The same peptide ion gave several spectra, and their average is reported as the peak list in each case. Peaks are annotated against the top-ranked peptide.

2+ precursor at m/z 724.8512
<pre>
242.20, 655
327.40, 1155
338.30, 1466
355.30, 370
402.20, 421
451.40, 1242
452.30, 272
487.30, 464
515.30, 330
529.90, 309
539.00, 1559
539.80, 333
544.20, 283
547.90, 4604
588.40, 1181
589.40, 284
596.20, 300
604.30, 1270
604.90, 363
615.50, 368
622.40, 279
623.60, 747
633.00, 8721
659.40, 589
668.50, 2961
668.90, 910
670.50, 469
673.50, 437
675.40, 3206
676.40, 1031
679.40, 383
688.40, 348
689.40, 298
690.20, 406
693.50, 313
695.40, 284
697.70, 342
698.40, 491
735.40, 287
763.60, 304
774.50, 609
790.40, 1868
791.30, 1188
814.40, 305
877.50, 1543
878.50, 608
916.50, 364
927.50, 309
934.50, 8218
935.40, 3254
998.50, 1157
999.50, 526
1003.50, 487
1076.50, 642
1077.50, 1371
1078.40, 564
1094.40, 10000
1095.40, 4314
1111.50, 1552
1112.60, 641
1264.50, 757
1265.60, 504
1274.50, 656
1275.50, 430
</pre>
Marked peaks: 338.30 -> y2 +YR, 451.40 -> y3 +I, 588.40 -> y4 +H, 675.40 -> y5 +S, 790.40 -> y6 +D, 877.50 -> y7 +S, 934.50 -> y8 +G, 1094.40 -> y9 +C[Carbamidomethyl], 547.90 -> y9 2+, 604.30 -> y10 2+ +I, 1264.50 -> y11 +G, 633.00 -> y11 2+, 668.50 -> y12 2+ +A, 242.20 -> b3 +LAG, 355.30 -> b4 +I, 515.30 -> b5 +C[Carbamidomethyl], 659.40 -> b7 +GS, 774.50 -> b8 +D, 998.50 -> b10 +SH, 1111.50 -> b11 +I, 1274.50 -> b12 +Y, 916.50 -> y8-H2O, 1076.50 -> y9-H2O, 1077.50 -> y9-NH3, 539.00 -> y9-H2O 2+, 327.40 -> a4, 487.30 -> a5, 452.30 -> y3 isotope, 589.40 -> y4 isotope, 676.40 -> y5 isotope, 791.30 -> y6 isotope, 878.50 -> y7 isotope, 935.40 -> y8 isotope, 999.50 -> b10 isotope, 1078.40 -> y9-NH3 isotope, 1095.40 -> y9 isotope, 1112.60 -> b11 isotope, 1265.60 -> y11 isotope, 1275.50 -> b12 isotope
Interpretation: LAGIC[Carbamidomethyl]GSDSHIYR
ID confidence: firm, 99%
Close rivals: none close
Mods: carbamidomethylation on C5; Backbone bonds with an ion: 12 of 12; Source protein: Starvation-sensing protein RspB (rspB, P38105); Position in protein: 33-45; Stretches of unproven order: none

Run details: Species of origin: Escherichia coli. Fragmentation method: CID. Expect fragment mass errors of up to 0.5 m/z.